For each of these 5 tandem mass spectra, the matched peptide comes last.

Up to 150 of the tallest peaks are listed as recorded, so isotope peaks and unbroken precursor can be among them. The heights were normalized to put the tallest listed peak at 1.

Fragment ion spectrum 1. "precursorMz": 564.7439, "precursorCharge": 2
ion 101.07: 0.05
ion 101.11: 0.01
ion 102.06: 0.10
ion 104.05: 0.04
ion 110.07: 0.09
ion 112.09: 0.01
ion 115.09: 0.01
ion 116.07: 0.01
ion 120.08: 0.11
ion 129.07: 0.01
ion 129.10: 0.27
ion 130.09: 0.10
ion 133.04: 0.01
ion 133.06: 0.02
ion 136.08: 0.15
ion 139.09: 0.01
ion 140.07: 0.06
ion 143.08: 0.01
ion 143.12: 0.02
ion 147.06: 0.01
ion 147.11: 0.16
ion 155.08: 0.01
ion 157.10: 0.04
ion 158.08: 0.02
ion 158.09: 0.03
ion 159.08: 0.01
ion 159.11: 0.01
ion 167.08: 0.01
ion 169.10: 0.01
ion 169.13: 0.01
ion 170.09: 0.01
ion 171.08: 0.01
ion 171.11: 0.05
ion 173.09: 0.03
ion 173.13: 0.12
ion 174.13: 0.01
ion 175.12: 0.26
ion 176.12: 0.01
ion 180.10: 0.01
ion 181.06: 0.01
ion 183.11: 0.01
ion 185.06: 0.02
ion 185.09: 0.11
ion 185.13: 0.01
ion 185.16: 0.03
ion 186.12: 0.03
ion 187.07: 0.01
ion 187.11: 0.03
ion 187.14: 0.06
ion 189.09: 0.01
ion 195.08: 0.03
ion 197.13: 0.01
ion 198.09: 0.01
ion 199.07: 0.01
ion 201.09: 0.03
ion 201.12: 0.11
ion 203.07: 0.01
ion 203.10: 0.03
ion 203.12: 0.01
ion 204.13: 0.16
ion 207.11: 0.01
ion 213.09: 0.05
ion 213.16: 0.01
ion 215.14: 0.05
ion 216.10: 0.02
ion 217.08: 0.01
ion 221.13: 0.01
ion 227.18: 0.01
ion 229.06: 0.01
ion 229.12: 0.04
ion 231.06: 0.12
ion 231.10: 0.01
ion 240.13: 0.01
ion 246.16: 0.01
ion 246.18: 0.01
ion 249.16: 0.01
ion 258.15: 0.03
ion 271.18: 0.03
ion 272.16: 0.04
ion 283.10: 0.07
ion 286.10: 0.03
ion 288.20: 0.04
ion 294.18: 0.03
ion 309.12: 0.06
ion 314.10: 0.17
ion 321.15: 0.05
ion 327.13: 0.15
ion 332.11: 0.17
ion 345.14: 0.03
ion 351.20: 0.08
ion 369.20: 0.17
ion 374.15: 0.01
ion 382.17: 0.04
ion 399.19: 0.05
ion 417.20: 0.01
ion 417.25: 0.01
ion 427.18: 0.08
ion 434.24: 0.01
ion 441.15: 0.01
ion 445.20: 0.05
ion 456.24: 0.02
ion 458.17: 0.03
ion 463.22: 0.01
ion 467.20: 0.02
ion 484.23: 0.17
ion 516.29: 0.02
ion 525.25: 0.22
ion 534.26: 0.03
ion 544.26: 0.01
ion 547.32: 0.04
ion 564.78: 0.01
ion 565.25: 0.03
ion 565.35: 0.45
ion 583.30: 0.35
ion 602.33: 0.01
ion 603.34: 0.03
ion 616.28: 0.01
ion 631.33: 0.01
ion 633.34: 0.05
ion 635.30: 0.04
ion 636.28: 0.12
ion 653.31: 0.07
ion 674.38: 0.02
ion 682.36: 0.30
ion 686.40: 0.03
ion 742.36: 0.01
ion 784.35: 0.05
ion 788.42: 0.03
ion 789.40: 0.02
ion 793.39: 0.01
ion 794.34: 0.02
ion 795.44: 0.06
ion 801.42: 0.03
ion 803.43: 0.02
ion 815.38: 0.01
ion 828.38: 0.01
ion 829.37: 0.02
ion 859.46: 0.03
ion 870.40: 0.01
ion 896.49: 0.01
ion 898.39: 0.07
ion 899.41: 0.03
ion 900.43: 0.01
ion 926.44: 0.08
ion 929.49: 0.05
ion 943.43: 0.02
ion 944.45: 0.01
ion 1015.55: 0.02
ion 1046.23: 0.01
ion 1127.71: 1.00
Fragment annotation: {"147.11": "y1", "204.13": "y2", "351.20": "y3", "525.25": "y4", "653.31": "y5", "784.35": "y6", "898.39": "y7", "231.10": "b2", "345.14": "b3", "129.10": "y1-18", "130.09": "y1-17", "186.12": "y2-18", "187.11": "y2-17", "636.28": "y5-17", "213.09": "b2-18", "327.13": "b3-18", "458.17": "b4-18", "102.06": "a1", "203.10": "a2", "374.15": "NMQ internal", "101.07": "Q immonium", "101.11": "K immonium", "104.05": "M immonium", "120.08": "F immonium"}
What it could be:
- ETNMQC[Propionamide]FGK | 90%
Matched intensity: 24%

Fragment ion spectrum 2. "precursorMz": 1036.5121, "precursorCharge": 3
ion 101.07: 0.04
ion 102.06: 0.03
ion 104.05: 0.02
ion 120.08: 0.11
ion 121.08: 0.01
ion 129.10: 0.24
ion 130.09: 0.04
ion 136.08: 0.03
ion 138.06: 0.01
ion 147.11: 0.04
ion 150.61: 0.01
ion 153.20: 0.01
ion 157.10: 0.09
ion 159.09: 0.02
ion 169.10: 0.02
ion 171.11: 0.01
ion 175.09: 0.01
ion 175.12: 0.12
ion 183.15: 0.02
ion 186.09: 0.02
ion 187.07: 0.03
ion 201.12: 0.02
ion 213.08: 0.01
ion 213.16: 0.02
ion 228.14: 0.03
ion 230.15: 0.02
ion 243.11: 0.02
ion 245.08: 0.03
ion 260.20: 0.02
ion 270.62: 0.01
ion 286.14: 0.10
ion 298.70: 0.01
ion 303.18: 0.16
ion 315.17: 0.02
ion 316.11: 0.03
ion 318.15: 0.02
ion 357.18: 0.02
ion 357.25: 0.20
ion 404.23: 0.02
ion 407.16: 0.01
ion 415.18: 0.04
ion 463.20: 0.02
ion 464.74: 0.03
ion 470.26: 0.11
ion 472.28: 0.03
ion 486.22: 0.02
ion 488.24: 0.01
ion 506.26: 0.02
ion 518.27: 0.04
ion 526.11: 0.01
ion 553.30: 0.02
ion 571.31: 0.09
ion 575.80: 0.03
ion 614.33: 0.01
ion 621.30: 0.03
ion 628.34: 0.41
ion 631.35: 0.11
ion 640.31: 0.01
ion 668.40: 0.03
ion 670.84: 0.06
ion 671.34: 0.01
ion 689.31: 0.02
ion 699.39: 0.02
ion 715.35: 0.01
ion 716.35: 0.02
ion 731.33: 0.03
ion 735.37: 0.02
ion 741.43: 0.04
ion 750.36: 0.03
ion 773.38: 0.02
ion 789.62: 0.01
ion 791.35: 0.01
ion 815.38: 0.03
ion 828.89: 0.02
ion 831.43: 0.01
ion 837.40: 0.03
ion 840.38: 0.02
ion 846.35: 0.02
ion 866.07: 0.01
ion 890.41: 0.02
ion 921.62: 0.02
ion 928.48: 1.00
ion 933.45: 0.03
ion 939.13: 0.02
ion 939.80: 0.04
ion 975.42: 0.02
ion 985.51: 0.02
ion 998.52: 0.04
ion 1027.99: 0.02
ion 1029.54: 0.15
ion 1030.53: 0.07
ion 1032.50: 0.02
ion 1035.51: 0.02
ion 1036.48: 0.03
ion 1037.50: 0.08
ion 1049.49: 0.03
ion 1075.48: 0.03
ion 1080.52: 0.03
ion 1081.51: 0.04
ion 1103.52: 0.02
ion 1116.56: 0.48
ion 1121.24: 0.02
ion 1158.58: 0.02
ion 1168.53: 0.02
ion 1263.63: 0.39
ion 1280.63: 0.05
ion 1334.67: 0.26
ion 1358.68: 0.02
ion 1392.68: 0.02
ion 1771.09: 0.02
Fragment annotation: {"175.12": "y1", "404.23": "y3", "518.27": "y4", "631.35": "y5", "831.43": "y7", "928.48": "y8", "464.74": "y8^2+", "1029.54": "y9", "1116.56": "y10", "1263.63": "y11", "1334.67": "y12", "157.10": "b2", "286.14": "b3", "470.26": "b5", "571.31": "b6", "699.39": "b7", "998.52": "b10", "1158.58": "b11", "1358.68": "b13", "837.40": "b16^2+", "614.33": "y5-17", "506.26": "y9-18^2+", "773.38": "y14-17^2+", "553.30": "b6-18", "621.30": "b12-18^2+", "670.84": "b13-18^2+", "828.89": "b16-17^2+", "1081.51": "b21-17^2+", "129.10": "a2", "169.10": "PA internal", "171.11": "VA internal", "187.07": "AD internal", "201.12": "TV internal", "228.14": "LN internal", "230.15": "TK internal", "243.11": "NQ internal", "245.08": "DE internal", "316.11": "ADE internal", "357.18": "ELN internal", "415.18": "VADE internal", "101.07": "Q immonium", "102.06": "E immonium", "104.05": "M immonium", "120.08": "F immonium", "121.08": "F immonium iso1"}
What it could be:
- GVELATKPAMC[Carbamidomethyl]TVADEVAFSTPAELNQTR as its M+1 isotope | 98%
Matched intensity: 65%

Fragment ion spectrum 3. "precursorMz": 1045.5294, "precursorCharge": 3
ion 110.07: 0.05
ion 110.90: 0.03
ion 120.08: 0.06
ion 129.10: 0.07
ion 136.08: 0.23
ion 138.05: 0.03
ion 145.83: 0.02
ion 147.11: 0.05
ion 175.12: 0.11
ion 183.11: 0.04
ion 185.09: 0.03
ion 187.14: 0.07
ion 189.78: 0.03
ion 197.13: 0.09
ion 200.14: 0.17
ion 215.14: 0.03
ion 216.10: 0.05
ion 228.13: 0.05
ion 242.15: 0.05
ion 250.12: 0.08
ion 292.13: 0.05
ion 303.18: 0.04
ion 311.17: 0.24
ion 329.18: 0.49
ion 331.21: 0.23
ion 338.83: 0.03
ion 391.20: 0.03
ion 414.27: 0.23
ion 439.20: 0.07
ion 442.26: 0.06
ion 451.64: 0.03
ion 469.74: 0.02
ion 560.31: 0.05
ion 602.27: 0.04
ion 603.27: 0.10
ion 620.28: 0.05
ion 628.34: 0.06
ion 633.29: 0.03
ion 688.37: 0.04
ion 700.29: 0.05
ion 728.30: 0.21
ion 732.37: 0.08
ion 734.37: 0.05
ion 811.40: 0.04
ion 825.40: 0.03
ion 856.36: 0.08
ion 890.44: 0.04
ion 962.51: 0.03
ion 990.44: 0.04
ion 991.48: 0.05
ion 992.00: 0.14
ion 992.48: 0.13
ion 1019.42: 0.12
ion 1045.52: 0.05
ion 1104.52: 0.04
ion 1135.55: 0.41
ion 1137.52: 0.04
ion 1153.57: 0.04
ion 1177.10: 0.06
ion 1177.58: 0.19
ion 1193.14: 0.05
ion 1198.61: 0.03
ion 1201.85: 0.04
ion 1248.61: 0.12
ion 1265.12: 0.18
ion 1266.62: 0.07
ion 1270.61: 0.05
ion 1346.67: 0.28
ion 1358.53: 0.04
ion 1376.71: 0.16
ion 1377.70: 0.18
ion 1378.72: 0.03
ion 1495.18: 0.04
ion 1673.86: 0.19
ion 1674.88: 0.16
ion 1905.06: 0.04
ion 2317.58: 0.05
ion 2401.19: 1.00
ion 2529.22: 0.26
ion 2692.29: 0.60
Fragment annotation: {"175.12": "y1", "331.21": "y3", "688.37": "y6", "1376.71": "y12", "1673.86": "y15", "2401.19": "y22", "2529.22": "y24", "1265.12": "y24^2+", "2692.29": "y25", "1346.67": "y25^2+", "215.14": "b2", "329.18": "b3", "442.26": "b4", "197.13": "b2-18", "311.17": "b3-18", "187.14": "a2", "414.27": "a4", "185.09": "PS internal", "200.14": "NI-28 internal", "216.10": "TN internal", "228.13": "NI internal", "292.13": "YGA internal", "391.20": "NIY internal", "110.07": "H immonium", "136.08": "Y immonium", "1674.88": "y15 iso1"}
What it could be:
- LTNIYGAPSGDAYHPSIPMAYLLEIDGVR as its M+1 isotope | 90%
Matched intensity: 58%

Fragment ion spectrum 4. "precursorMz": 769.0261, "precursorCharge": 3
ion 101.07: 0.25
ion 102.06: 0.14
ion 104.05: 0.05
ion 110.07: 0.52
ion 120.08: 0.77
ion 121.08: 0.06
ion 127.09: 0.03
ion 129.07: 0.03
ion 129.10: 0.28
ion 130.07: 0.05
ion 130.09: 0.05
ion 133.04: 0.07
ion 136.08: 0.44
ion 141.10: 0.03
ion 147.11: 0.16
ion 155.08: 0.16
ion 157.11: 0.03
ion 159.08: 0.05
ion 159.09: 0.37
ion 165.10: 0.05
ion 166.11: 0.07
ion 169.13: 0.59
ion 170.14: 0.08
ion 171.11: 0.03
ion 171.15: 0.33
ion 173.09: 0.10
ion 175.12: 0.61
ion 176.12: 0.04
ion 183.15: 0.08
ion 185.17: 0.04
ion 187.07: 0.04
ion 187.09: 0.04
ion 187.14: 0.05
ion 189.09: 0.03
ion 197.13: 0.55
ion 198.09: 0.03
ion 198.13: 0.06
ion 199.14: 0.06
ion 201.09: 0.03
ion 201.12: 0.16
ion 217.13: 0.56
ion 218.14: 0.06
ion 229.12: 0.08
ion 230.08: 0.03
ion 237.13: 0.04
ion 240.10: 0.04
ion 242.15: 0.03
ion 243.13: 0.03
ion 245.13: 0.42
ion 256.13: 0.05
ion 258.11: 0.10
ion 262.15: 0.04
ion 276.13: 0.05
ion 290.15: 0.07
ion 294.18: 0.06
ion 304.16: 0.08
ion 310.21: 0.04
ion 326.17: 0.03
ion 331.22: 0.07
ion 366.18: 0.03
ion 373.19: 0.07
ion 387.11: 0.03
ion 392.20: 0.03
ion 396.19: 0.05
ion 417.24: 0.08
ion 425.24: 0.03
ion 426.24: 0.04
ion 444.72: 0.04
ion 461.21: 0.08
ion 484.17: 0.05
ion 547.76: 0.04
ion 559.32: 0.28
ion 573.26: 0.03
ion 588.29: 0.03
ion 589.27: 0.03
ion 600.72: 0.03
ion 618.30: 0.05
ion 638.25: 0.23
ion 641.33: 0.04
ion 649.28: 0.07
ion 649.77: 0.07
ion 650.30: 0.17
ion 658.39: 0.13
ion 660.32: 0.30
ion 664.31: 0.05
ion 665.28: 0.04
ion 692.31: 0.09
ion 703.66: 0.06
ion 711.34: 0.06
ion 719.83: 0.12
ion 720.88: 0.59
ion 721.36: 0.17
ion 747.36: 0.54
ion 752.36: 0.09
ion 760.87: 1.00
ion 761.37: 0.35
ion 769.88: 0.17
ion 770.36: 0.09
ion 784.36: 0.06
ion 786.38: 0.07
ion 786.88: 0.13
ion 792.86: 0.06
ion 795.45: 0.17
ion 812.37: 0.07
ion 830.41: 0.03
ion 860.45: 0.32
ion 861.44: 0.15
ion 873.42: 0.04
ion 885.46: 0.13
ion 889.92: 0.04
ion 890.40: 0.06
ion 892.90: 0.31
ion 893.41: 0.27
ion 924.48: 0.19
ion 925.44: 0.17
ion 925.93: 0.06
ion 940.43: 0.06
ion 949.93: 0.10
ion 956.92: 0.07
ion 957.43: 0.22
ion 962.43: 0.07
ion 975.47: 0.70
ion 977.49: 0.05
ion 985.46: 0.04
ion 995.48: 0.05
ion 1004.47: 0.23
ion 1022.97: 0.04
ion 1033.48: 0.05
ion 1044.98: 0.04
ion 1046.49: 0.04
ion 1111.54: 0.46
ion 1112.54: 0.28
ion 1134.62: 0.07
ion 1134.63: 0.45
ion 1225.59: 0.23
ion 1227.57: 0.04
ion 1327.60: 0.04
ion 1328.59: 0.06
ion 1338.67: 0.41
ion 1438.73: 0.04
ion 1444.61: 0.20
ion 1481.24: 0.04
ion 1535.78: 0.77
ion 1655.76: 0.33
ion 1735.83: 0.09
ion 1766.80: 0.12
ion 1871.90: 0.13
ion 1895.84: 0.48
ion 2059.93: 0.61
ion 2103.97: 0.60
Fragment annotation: {"175.12": "y1", "304.16": "y2", "417.24": "y3", "660.32": "y6", "747.36": "y7", "860.45": "y8", "975.47": "y9", "1327.60": "y13", "664.31": "y13^2+", "792.86": "y15^2+", "1655.76": "y16", "892.90": "y17^2+", "956.92": "y18^2+", "2059.93": "y19", "245.13": "b2", "392.20": "b3", "665.28": "b12^2+", "1444.61": "b13", "157.11": "y1-18", "547.76": "y10-18^2+", "719.83": "y14-17^2+", "784.36": "y15-17^2+", "1766.80": "y17-18", "1895.84": "y18-17", "217.13": "a2", "366.18": "HDI internal", "373.19": "PFQ internal", "573.26": "PFQEA internal", "101.07": "Q immonium", "102.06": "E immonium", "110.07": "H immonium", "120.08": "F immonium", "121.08": "F immonium iso1", "176.12": "y1 iso1", "218.14": "a2 iso1"}
What it could be:
- FPFQEAEQGSAHDISGGELER as its M+1 isotope | 99%
Matched intensity: 35%

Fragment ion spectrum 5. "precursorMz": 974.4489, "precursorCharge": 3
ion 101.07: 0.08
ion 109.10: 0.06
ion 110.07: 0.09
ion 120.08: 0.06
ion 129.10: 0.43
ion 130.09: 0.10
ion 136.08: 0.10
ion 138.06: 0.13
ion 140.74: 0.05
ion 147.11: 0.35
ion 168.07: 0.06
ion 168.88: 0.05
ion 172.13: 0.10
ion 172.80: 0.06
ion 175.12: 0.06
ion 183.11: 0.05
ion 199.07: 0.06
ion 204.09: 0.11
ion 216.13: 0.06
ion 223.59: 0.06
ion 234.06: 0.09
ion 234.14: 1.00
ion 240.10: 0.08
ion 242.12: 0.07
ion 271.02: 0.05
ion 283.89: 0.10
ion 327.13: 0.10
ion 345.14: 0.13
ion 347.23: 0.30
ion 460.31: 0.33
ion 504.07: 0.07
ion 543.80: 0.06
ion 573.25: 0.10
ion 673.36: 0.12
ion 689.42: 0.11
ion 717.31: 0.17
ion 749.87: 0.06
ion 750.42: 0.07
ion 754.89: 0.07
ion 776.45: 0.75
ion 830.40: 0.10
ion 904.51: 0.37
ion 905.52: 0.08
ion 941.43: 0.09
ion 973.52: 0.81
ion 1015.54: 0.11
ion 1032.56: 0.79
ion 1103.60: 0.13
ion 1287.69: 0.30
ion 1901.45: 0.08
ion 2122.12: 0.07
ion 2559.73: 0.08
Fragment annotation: {"147.11": "y1", "234.14": "y2", "347.23": "y3", "460.31": "y4", "689.42": "y6", "776.45": "y7", "904.51": "y8", "1032.56": "y9", "1103.60": "y10", "1287.69": "y12", "573.25": "b5", "830.40": "b8", "129.10": "y1-18", "130.09": "y1-17", "216.13": "y2-18", "1015.54": "y9-17", "749.87": "y15-18^2+", "183.11": "b2-18", "242.12": "GPS internal", "327.13": "GDGP internal", "345.14": "SEQ internal", "101.07": "Q immonium"}
What it could be:
- ISEQDTGVDTQDDGDGPSAQQSTQLLSK as its M+1 isotope | 90%
Matched intensity: 65%

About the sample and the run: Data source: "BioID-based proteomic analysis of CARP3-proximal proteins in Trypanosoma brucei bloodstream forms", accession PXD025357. Biological source: Trypanosoma brucei. Protease used: trypsin. Spectra from Q Exactive. Fragment m/z values are singly charged equivalents where a charge could be assigned, and as recorded otherwise.